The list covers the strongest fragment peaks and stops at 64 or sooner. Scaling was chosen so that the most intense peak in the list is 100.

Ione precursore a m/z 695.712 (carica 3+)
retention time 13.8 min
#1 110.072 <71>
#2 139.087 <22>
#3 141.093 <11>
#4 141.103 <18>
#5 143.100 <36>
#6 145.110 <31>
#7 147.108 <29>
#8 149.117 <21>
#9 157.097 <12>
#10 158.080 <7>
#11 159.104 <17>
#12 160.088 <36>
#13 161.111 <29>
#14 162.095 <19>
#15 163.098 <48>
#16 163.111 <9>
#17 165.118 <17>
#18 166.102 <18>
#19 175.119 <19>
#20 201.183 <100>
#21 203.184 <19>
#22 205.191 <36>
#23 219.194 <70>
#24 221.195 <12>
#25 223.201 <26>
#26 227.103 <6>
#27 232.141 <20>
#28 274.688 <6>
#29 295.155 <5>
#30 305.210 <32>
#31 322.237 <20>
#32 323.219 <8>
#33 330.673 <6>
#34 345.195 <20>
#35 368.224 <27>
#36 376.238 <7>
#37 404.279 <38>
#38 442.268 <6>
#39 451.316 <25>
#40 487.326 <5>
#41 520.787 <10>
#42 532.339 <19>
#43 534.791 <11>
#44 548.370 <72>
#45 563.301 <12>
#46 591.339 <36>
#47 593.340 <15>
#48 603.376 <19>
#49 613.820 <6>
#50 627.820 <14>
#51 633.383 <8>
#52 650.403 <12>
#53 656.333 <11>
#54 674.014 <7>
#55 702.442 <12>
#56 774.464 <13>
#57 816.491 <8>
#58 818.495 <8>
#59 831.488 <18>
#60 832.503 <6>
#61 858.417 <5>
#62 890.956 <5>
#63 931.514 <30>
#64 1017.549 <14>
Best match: (+304.21)-VQAVNDHGEGPEPK(+304.21)
Estimated probability: 99%
Formula: C76[13C]14H145N25[15N]2O29
Theoretical neutral mass: 2084.1112 Da
Bond coverage: 12 of 13
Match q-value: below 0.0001
Precursor neutral mass: 2084.114 Da
Order not shown by the fragments: P11-E12
Peak labels:
548.370  y2
110.072  immonium H
404.279  b1
305.210  tag ion
931.514  b6
451.316  y1
603.376  b3
532.339  b2
831.488  y5
627.820  b9++
1017.549  y7
774.464  y4
563.301  b8++
702.442  b4
534.791  b7++
656.333  b10++
816.491  b5
274.688  y2++

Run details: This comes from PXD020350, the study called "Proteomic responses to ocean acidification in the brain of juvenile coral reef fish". Source species: Acanthochromis polyacanthus. Sample conditions: material: whole brain; time: juvenile, 5 weeks old; extract: protein, tryptic peptides, SCX fractionated; mixed channels: control and elevated CO2 (short-term, long-term, inter-generational) for sensitive and tolerant parental phenotypes. The proteins were cleaved with trypsin. For these measurements the instrument was Q Exactive HF.